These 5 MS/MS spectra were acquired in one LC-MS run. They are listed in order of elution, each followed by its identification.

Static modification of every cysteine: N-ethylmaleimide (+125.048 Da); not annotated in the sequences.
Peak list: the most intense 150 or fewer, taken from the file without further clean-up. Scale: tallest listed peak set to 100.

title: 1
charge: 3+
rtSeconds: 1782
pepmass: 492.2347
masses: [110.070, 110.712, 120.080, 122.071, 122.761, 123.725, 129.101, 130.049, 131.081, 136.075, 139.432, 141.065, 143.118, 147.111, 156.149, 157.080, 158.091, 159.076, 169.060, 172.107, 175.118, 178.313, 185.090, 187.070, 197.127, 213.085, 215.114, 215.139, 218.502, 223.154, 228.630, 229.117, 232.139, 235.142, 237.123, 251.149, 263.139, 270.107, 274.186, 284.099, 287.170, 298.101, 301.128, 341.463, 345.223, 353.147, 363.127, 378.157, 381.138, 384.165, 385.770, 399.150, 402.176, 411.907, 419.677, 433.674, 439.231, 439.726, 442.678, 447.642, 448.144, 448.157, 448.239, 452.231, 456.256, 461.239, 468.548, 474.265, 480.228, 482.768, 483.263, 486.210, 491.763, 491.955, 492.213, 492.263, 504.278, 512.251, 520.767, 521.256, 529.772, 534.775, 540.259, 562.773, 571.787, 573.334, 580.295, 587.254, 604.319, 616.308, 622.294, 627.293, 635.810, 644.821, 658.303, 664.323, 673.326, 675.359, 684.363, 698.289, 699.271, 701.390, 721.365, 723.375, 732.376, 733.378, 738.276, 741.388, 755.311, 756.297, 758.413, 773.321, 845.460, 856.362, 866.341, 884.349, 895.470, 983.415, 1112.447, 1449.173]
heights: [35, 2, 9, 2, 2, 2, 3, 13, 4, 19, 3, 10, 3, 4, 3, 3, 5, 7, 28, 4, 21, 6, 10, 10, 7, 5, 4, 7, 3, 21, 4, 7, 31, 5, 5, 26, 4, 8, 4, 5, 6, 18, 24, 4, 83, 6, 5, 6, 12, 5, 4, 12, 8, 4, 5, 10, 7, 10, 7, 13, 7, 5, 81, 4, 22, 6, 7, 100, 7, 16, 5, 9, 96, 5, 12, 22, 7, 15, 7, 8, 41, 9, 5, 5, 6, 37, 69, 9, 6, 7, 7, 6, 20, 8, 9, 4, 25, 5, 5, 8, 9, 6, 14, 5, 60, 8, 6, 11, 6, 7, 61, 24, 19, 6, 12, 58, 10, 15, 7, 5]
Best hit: EGETYHGQVEIGR (0.99)
Matched intensity: 58%; Neutral mass: 1473.682 Da
Matched peaks: 474.27 -> y4; 345.22 -> y3; 448.24 -> y8(2+); 580.30 -> y10(2+); 758.41 -> y7; 884.35 -> b8-H2O; 529.77 -> y9(2+); 573.33 -> y5; 110.07 -> immonium H; 232.14 -> y2; 169.06 -> b2-H2O; 673.33 -> y12(2+); 301.13 -> YH internal; 456.26 -> y4-H2O; 175.12 -> y1; 635.81 -> y11-H2O(2+); 136.08 -> immonium Y; 298.10 -> b3-H2O; 983.42 -> b9-H2O; 399.15 -> b4-H2O; 741.39 -> y7-NH3; 187.07 -> b2; 895.47 -> y8; 439.73 -> y8-NH3(2+); 486.21 -> YHGQ internal; 699.27 -> b6-H2O; 402.18 -> TYH internal; 644.82 -> y11(2+); 521.26 -> y9-NH3(2+); 756.30 -> b7-H2O; 520.77 -> y9-H2O(2+); 159.08 -> a2; 442.68 -> b8-H2O(2+); 229.12 -> VE internal; 439.23 -> y8-H2O(2+); 571.79 -> y10-NH3(2+); 287.17 -> y5(2+); 701.39 -> y6; 684.36 -> y6-NH3; 384.17 -> TYH-H2O internal; 158.09 -> y1-NH3; 664.32 -> y12-H2O(2+); 215.11 -> y2-NH3; 228.63 -> y4-H2O(2+)

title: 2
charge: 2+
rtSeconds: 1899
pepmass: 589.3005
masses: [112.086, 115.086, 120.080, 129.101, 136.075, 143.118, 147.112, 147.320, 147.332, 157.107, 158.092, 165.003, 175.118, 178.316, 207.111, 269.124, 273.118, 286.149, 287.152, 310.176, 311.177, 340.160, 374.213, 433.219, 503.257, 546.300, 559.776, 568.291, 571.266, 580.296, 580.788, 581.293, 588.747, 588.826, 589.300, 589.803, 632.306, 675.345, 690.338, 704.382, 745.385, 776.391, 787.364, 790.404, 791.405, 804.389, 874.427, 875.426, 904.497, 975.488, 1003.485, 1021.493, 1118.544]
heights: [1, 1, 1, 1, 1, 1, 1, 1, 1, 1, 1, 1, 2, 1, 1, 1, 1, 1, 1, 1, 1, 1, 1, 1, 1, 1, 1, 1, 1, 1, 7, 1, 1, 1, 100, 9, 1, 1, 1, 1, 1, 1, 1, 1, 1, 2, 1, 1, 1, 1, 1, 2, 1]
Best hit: RFELEEAQR (0.99)
Matched intensity: 94%; Neutral mass: 1176.586 Da
Matched peaks: 589.30 -> parent(2+); 589.80 -> parent(2+)+i; 580.79 -> parent-NH3(2+); 804.39 -> b6; 175.12 -> y1; 1021.49 -> y8; 1003.49 -> b8; 374.21 -> y3; 875.43 -> b7; 675.35 -> b5; 503.26 -> y4; 580.30 -> parent-H2O(2+); 745.39 -> y6; 975.49 -> a8; 581.29 -> parent-NH3(2+)+i; 157.11 -> y1-H2O; 286.15 -> y2-NH3; 433.22 -> b3; 158.09 -> y1-NH3; 776.39 -> a6; 546.30 -> b4; 112.09 -> immonium R-NH3; 874.43 -> y7; 787.36 -> b6-NH3; 287.15 -> y2-NH3+i; 120.08 -> immonium F

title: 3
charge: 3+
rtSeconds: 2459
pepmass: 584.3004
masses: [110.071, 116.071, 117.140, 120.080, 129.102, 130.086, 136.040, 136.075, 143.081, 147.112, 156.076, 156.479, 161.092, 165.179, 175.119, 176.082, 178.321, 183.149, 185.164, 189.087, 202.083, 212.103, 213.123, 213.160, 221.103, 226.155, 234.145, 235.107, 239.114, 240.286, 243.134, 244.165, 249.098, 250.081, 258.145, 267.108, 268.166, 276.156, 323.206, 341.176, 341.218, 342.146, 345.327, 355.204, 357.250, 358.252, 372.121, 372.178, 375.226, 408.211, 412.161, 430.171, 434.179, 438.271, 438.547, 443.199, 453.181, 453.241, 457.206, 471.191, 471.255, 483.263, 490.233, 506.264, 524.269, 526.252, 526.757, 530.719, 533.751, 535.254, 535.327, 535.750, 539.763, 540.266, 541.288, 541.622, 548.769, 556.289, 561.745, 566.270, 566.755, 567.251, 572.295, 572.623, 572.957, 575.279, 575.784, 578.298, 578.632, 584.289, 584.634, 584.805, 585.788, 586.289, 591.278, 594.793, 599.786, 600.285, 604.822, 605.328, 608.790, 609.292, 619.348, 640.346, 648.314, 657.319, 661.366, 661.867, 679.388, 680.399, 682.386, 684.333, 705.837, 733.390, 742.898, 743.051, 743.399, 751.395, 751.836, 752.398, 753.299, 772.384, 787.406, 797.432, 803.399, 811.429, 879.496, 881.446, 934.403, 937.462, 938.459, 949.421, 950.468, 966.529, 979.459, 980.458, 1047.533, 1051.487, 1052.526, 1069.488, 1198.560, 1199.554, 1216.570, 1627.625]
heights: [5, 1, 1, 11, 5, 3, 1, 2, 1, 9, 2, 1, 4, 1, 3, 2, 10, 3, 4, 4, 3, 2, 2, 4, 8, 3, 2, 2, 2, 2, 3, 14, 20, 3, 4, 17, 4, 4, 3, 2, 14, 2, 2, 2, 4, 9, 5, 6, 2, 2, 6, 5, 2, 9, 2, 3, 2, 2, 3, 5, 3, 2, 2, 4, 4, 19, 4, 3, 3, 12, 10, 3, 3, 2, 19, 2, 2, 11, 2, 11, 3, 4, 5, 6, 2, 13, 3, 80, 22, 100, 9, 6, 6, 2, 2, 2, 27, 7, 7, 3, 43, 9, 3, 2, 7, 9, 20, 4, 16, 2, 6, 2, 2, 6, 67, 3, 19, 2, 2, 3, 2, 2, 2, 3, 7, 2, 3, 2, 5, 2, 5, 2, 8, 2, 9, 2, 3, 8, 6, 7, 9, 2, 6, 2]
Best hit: EHYLRPASDFPPPPK (0.99)
Matched intensity: 57%; Neutral mass: 1749.879 Da
Matched peaks: 578.30 -> parent-H2O(3+); 742.90 -> y13(2+); 608.79 -> b10(2+); 599.79 -> b10-H2O(2+); 578.63 -> parent-H2O(3+)+i; 249.10 -> b2-H2O; 661.37 -> y12(2+); 541.29 -> y14(3+); 743.40 -> y13(2+)+i; 526.25 -> b9-H2O(2+); 267.11 -> b2; 244.17 -> y2; 341.22 -> y3; 535.25 -> b9(2+); 120.08 -> immonium F; 535.33 -> y5; 438.27 -> y4; 657.32 -> b11(2+); 609.29 -> b10(2+)+i; 147.11 -> y1; 1198.56 -> b10-H2O; 1051.49 -> b9-H2O; 648.31 -> b11-H2O(2+); 600.29 -> b10-H2O(2+)+i; 1069.49 -> b9; 604.82 -> y11(2+); 1052.53 -> y10; 1216.57 -> b10; 682.39 -> y6; 412.16 -> b3-H2O; 938.46 -> y9-NH3; 129.10 -> y1-H2O; 110.07 -> immonium H; 430.17 -> b3; 268.17 -> y5(2+); 661.87 -> y12(2+)+i; 526.76 -> b9-H2O(2+)+i; 226.16 -> y2-H2O; 797.43 -> y7; 457.21 -> DFPP internal; 605.33 -> y11(2+)+i; 323.21 -> y3-H2O; 535.75 -> b9(2+)+i; 130.09 -> y1-NH3; 1199.55 -> b10-H2O+i; 541.62 -> y14(3+)+i; 341.18 -> b5-H2O(2+); 239.11 -> a2; 937.46 -> b8-NH3; 705.84 -> b12(2+); 811.43 -> y14(2+); 136.08 -> immonium Y

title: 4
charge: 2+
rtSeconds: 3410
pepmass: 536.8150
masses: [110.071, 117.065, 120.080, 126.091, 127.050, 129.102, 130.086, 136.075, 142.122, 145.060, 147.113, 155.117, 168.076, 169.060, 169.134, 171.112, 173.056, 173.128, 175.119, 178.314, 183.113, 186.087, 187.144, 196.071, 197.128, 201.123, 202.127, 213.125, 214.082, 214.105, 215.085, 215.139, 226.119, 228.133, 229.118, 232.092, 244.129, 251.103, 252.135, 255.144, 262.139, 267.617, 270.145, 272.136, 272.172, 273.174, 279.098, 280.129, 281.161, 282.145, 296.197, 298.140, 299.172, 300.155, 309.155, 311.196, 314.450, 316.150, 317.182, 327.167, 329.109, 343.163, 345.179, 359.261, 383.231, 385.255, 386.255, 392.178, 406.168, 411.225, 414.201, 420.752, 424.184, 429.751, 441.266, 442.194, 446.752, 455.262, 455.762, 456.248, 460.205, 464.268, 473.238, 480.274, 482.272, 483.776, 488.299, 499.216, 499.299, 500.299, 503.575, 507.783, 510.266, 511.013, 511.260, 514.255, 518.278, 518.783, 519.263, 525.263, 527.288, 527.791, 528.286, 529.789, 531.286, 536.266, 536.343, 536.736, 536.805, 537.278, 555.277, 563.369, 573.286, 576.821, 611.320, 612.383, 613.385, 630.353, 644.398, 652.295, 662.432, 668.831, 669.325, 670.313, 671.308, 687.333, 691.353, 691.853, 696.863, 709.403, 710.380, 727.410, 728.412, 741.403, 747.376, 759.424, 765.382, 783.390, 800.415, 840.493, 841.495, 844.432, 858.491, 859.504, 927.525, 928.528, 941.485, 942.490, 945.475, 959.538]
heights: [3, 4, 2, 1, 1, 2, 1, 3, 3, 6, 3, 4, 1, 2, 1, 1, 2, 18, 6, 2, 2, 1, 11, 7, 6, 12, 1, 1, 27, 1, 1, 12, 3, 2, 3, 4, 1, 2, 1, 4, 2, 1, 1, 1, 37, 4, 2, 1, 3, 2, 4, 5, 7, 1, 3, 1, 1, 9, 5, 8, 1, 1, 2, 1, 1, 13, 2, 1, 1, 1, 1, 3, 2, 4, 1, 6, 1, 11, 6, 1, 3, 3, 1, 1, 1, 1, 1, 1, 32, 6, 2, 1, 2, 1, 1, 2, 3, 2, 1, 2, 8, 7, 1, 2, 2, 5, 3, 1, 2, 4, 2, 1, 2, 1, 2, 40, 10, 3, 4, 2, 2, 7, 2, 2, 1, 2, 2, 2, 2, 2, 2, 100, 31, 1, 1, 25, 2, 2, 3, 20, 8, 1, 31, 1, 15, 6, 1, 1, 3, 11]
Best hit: ITVDGVELVK (0.98)
Matched intensity: 17%; Neutral mass: 1071.615 Da
Matched peaks: 858.49 -> y8; 759.42 -> y7; 215.14 -> b2; 187.14 -> a2; 959.54 -> y9; 316.15 -> TVD internal; 197.13 -> b2-H2O; 298.14 -> TVD-H2O internal; 429.75 -> y8(2+); 644.40 -> y6; 296.20 -> b3-H2O; 147.11 -> y1; 129.10 -> y1-H2O; 411.23 -> b4-H2O; 130.09 -> y1-NH3; 480.27 -> y9(2+); 359.26 -> y3

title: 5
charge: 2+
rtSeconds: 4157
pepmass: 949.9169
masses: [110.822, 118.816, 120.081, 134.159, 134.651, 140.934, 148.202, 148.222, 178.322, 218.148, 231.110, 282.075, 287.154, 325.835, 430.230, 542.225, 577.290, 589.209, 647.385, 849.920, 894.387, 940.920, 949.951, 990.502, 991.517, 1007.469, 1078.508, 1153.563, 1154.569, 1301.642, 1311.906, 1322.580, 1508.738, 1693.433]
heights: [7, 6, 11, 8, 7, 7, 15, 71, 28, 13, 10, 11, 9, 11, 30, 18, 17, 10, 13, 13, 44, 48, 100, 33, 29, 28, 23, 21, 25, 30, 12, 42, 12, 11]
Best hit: QFDSVDEAISDDFPDAK (0.90)
Matched intensity: 33%; Neutral mass: 1897.819 Da
Matched peaks: 940.92 -> parent-H2O(2+); 894.39 -> y8; 1322.58 -> y12; 430.23 -> y4; 1007.47 -> y9; 1078.51 -> y10; 577.29 -> y5; 218.15 -> y2; 120.08 -> immonium F

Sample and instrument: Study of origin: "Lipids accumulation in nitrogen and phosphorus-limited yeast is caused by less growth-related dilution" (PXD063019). Species listed for the study: Yarrowia lipolytica and Rhodotorula toruloides. The sample: strain: IFO0880; material: cells; method: label-free data-dependent acquisition, Orbitrap Fusion Lumos. The peptides result from digestion with trypsin. Tandem mass spectra were obtained by HCD.